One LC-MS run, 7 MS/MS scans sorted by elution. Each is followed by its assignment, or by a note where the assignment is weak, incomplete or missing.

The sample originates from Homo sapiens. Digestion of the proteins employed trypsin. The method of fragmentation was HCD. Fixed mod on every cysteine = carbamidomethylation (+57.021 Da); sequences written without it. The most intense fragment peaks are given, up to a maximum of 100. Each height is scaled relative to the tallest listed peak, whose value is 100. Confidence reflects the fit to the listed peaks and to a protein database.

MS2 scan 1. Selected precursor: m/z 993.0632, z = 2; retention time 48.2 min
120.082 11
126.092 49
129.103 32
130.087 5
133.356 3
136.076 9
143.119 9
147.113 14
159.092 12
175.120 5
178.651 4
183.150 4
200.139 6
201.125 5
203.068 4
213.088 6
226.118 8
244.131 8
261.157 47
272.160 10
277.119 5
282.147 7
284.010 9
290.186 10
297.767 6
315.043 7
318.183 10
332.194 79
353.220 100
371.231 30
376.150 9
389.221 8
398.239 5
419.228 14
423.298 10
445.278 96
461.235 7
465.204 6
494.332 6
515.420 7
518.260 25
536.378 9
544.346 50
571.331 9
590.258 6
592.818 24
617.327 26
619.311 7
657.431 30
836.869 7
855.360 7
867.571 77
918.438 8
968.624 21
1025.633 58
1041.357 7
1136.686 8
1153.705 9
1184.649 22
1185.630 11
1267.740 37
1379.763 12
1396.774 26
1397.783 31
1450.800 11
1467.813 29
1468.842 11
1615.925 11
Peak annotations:
147.113	y_1 +K
261.157	y_2 +N
332.194	y_3 +A
445.278	y_4 +I
544.346	y_5 +V
657.431	y_6 +L
867.571	y_8 +PL
968.624	y_9 +T
1025.633	y_10 +G
1153.705	y_11 +Q
1267.740	y_12 +N
1396.774	y_13 +E
1467.813	y_14 +A
201.125	b_2 +VT
371.231	b_3 +K(+42.01)
129.103	y_1-H2O
130.087	y_1-NH3
244.131	y_2-NH3
1136.686	y_11-NH3
1379.763	y_13-NH3
1450.800	y_14-NH3
353.220	b_3-H2O
571.331	b_5-H2O
272.160	int(TK(+42.01))
290.186	int(K(+42.01)F-CO)
318.183	int(K(+42.01)F)
389.221	int(K(+42.01)FA)
398.239	int(VIAN)
419.228	int(TK(+42.01)F)
423.298	int(PLLV)
518.260	int(K(+42.01)FAE)
120.082	imm F
126.092	imm K(ac)-NH3
143.119	imm K(ac)
1397.783	y_13 iso1
Top candidate: VTK(+42.01)FAENQGTPLLVIANK
Reliability: low, 55%
Lower-ranked matches: (+42.01)-VTKFAENQGTPLLVIANK - low, 45%
Species: Homo sapiens

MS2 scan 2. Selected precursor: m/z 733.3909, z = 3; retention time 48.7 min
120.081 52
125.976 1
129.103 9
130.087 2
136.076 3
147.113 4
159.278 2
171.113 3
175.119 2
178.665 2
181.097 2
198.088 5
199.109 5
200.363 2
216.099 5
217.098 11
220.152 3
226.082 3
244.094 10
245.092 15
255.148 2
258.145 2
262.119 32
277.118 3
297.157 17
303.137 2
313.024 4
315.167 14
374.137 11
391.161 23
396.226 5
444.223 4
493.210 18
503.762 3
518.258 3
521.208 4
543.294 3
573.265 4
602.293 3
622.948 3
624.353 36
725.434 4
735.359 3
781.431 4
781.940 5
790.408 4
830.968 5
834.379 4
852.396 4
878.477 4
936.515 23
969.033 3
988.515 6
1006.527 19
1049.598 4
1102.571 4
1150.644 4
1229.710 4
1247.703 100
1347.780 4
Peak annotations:
147.113	y_1 +K
936.515	y_8
1049.598	y_9 +I
1150.644	y_10 +T
1247.703	y_11 +P
624.353	y_11++
781.431	y_14++ +NTV
830.968	y_15++ +V
969.033	y_17++ +EF
262.119	b_2 +FN
391.161	b_3 +E
852.396	b_7
129.103	y_1-H2O
130.087	y_1-NH3
245.092	b_2-NH3
374.137	b_3-NH3
521.208	b_4-NH3
834.379	b_7-H2O
171.113	int(IG)
181.097	int(PT-H2O)
198.088	int(NT-H2O)
199.109	int(PT)
216.099	int(NT)
226.082	int(NE-H2O)
244.094	int(NE)
258.145	int(EK)
277.118	int(EF)
297.157	int(VNT-H2O)
315.167	int(VNT)
120.081	imm F
Top candidate: FNEFVNTVPTIGFNTEKIK
Reliability: very high, 99%
Modified residues: none; Chemical formula: C102H156N24O30; Error: +4.1 ppm; Species: Homo sapiens

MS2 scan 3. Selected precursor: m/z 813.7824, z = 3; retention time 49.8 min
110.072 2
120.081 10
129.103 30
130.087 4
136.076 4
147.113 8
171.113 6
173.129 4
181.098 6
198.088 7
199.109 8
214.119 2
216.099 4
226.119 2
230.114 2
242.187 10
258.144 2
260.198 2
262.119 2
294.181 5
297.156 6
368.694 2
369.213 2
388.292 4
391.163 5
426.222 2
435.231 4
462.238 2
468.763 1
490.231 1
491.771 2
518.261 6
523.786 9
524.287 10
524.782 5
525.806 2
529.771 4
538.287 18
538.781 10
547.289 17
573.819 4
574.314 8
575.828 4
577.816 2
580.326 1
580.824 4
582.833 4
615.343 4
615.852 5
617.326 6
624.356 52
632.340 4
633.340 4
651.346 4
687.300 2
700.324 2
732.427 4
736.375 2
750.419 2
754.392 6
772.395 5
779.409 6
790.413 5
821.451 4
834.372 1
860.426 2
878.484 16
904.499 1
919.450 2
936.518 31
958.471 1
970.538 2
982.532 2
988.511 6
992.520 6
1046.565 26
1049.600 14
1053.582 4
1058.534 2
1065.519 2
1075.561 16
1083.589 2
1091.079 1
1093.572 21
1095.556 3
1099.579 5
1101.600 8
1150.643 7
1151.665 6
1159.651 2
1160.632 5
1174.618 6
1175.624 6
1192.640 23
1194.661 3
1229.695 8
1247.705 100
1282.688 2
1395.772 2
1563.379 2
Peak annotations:
147.113	y_1 +K
260.198	y_2 +I
388.292	y_3 +K
732.427	y_6 +NTE
936.518	y_8 +GF
468.763	y_8++
1049.600	y_9 +I
1150.643	y_10 +T
575.828	y_10++
1247.705	y_11 +P
624.356	y_11++
904.499	y_16++
1099.579	y_19++ +FNE
242.187	b_2 +LK
632.340	b_5 +FNE
779.409	b_6 +F
878.484	b_7 +V
992.520	b_8 +N
1093.572	b_9 +T
547.289	b_9++
1192.640	b_10 +V
129.103	y_1-H2O
130.087	y_1-NH3
1229.695	y_11-H2O
1075.561	b_9-H2O
538.287	b_9-H2O++
538.781	b_9-NH3++
171.113	int(IG)
181.098	int(PT-H2O)
198.088	int(NT-H2O)
199.109	int(PT)
214.119	int(VN)
216.099	int(NT)
258.144	int(EK)
262.119	int(FN)
369.213	int(PTIG)
391.163	int(FNE)
462.238	int(FVNT)
490.231	int(NEFV)
120.081	imm F
Top candidate: LKFNEFVNTVPTIGFNTEKIK
Reliability: very high, 99%
Modified residues: none; Chemical formula: C114H179N27O32; Error: +1.8 ppm; Species: Homo sapiens

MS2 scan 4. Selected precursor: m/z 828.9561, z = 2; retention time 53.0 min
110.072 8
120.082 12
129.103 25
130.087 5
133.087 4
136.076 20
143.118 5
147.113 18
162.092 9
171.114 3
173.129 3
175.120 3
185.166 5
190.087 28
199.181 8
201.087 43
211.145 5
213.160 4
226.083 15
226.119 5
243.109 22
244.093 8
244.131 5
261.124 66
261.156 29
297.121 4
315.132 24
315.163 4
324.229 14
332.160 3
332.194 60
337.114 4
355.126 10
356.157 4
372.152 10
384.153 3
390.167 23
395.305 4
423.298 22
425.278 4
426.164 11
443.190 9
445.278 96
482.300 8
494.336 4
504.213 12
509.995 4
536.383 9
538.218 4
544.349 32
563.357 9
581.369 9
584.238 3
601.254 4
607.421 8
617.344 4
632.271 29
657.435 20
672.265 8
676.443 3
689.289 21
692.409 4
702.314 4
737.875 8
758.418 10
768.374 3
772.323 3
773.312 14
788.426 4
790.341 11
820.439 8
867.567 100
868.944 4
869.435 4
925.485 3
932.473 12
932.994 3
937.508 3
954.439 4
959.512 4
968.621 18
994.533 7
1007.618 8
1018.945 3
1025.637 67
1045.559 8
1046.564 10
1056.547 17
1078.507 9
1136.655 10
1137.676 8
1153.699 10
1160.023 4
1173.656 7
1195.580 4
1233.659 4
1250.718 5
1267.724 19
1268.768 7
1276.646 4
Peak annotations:
147.113	y_1 +K
261.156	y_2 +N
332.194	y_3 +A
445.278	y_4 +I
544.349	y_5 +V
657.435	y_6 +L
867.567	y_8 +PL
968.621	y_9 +T
1025.637	y_10 +G
1153.699	y_11 +Q
190.087	b_1 +(+42.01)-F
261.124	b_2 +A
390.167	b_3 +E
504.213	b_4 +N
632.271	b_5 +Q
689.289	b_6 +G
790.341	b_7 +T
129.103	y_1-H2O
130.087	y_1-NH3
244.131	y_2-NH3
315.163	y_3-NH3
1007.618	y_10-H2O
1250.718	y_12-NH3
372.152	b_3-H2O
672.265	b_6-NH3
772.323	b_7-H2O
773.312	b_7-NH3
162.092	a_1
820.439	prec-NH3++
185.166	int(LV-CO)
201.087	int(AE)
211.145	int(PL)
213.160	int(LV)
226.083	int(EN-H2O)
243.109	int(NQ)
244.093	int(EN)
297.121	int(AEN-H2O)
315.132	int(AEN)
324.229	int(PLL)
423.298	int(PLLV)
425.278	int(TPLL)
443.190	int(AENQ)
536.383	int(PLLVI)
607.421	int(PLLVIA)
120.082	imm F
Top candidate: (+42.01)-FAENQGTPLLVIANK
Reliability: very high, 99%
Modified residues: acetylation on the N-terminus; Chemical formula: C75H121N19O23; Error: +5.7 ppm; Species: Homo sapiens

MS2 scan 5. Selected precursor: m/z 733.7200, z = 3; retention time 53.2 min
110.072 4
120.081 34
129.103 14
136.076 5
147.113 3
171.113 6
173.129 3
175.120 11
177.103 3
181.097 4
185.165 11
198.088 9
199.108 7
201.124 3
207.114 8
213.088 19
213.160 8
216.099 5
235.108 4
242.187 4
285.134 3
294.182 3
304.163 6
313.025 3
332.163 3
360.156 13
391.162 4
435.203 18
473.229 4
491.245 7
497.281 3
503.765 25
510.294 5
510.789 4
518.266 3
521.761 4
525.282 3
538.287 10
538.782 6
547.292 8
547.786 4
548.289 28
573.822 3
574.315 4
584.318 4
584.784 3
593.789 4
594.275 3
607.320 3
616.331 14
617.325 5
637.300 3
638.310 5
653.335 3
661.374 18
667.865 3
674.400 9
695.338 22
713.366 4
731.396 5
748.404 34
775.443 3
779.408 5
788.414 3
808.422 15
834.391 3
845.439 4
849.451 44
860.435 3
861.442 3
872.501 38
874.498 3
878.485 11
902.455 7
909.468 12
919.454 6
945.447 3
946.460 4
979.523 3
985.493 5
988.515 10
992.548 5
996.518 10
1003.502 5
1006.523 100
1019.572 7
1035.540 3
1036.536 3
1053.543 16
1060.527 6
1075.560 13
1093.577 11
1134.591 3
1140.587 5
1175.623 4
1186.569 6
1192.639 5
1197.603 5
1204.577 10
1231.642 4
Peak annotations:
147.113	y_1 +K
491.245	y_4 +NTE
638.310	y_5 +F
695.338	y_6 +G
808.422	y_7 +I
909.468	y_8 +T
1006.523	y_9 +P
503.765	y_9++
242.187	b_2 +LK
779.408	b_6
878.485	b_7 +V
1093.577	b_9 +NT
547.292	b_9++
1192.639	b_10 +V
129.103	y_1-H2O
988.515	y_9-H2O
1075.560	b_9-H2O
538.287	b_9-H2O++
538.782	b_9-NH3++
1175.623	b_10-NH3
391.162	int(FNE)
120.081	imm F
Top candidate: LKFNEFVNTVPTIGFNTEK with an M+1 precursor
Reliability: high, 90%
Modified residues: none; Chemical formula: C102H156N24O30; Species: Homo sapiens

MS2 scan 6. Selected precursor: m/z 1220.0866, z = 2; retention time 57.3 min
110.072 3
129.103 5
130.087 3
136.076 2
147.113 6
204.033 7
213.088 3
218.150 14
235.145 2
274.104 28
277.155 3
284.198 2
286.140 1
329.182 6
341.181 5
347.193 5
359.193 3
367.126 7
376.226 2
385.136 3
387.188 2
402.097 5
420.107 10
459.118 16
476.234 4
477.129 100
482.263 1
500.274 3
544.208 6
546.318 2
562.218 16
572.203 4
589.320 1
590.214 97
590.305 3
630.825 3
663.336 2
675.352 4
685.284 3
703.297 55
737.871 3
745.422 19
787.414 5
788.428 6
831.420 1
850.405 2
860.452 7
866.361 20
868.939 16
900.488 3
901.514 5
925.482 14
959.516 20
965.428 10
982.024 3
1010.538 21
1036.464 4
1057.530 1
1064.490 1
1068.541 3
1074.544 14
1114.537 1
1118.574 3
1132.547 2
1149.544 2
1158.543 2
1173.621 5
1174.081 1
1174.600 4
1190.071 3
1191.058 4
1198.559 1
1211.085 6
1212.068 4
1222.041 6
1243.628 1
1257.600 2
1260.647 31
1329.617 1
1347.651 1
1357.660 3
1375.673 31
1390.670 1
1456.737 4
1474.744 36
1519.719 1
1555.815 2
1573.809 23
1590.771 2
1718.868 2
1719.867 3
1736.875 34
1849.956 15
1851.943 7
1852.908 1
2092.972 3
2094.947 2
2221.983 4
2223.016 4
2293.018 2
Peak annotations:
147.113	y_1 +K
218.150	y_2 +A
347.193	y_3 +E
476.234	y_4 +E
589.320	y_5 +L
745.422	y_6 +R
860.452	y_7 +D
959.516	y_8 +V
1074.544	y_9 +D
1173.621	y_10 +V
1260.647	y_11 +S
630.825	y_11++
1375.673	y_12 +D
1474.744	y_13 +V
737.871	y_13++
1573.809	y_14 +V
787.414	y_14++
1736.875	y_15 +Y
868.939	y_15++
1849.956	y_16 +I
925.482	y_16++
982.024	y_17++ +I
1010.538	y_18++ +G
1118.574	y_20++ +TD
2092.972	b_18
129.103	y_1-H2O
130.087	y_1-NH3
329.182	y_3-H2O
1243.628	y_11-NH3
1357.660	y_12-H2O
1456.737	y_13-H2O
1718.868	y_15-H2O
1211.085	prec-H2O++
274.104	int(TDG)
277.155	int(IY)
284.198	int(GII)
286.140	int(DGI)
376.226	int(IYV)
387.188	int(TDGI)
136.076	imm Y
1719.867	y_15-H2O iso1
Top candidate: (+43.01)-CTDGIIYVVDSVDVDRLEEAK
Reliability: very high, 99%
Modified residues: carbamylation on the N-terminus; Chemical formula: C103H167N27O39S; Error: -2.0 ppm; Species: Homo sapiens

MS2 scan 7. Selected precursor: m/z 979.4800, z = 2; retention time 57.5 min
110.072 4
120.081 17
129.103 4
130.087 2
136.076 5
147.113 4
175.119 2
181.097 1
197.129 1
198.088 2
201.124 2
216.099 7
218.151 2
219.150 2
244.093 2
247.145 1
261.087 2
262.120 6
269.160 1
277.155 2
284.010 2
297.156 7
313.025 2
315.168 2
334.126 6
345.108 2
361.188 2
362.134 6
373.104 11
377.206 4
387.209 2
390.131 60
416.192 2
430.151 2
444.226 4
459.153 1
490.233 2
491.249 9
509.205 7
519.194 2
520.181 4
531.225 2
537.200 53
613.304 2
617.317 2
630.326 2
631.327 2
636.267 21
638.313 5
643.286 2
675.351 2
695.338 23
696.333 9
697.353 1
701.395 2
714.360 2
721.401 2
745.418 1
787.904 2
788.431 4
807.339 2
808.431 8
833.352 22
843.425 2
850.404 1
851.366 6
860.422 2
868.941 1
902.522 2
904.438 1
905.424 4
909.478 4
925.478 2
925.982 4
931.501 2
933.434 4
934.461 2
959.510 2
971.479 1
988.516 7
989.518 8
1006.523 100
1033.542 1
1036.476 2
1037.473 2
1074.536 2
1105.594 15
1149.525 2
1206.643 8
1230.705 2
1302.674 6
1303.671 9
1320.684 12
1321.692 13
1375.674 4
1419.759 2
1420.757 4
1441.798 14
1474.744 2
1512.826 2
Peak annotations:
147.113	y_1 +K
377.206	y_3 +TE
491.249	y_4 +N
638.313	y_5 +F
695.338	y_6 +G
808.431	y_7 +I
909.478	y_8 +T
1006.523	y_9 +P
1105.594	y_10 +V
1206.643	y_11 +T
1320.684	y_12 +N
1419.759	y_13 +V
129.103	y_1-H2O
130.087	y_1-NH3
988.516	y_9-H2O
1302.674	y_12-H2O
1303.671	y_12-NH3
297.156	int(VNT-H2O)
315.168	int(VNT)
361.188	int(FVN)
490.233	int(EFVN)
630.326	int(PTIGFN)
120.081	imm F
989.518	y_9-H2O iso1
1321.692	y_12 iso1
1420.757	y_13 iso1
Top candidate: FN(+0.98)EFVNTVPTIGFNTEK
Reliability: low, 55%
Lower-ranked matches: FNEFVNTVPTIGFNTEK with an M+1 precursor - very low, 25%; FNEFVN(+0.98)TVPTIGFNTEK - very low, 20%
Species: Homo sapiens